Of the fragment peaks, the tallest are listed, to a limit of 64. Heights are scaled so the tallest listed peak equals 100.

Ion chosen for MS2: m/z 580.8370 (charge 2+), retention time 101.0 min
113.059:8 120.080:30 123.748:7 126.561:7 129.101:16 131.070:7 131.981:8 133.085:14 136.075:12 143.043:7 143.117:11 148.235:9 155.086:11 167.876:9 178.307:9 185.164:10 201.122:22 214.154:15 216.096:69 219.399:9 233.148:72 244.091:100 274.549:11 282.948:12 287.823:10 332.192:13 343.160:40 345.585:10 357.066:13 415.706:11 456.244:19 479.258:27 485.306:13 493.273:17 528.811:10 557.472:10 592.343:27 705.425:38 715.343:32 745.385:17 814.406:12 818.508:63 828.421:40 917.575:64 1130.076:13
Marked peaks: 332.192 is y3; 479.258 is y4; 592.343 is y5; 705.425 is y6; 818.508 is y7; 917.575 is y8; 244.091 is b2; 343.160 is b3; 456.244 is b4; 129.101 is y1-H2O; 216.096 is a2; 120.080 is Imm-F
Peptide call: [+57.0215]-DAVLLLFANK 0.65 / D[+57.0215]AVLLLFANK 0.05 / something else 0.30

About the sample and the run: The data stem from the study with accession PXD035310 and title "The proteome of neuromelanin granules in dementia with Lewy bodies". The biological material was derived from Homo sapiens. The enzyme used for digestion was trypsin. Tandem mass spectra were obtained on Orbitrap Fusion Lumos by means of HCD fragmentation.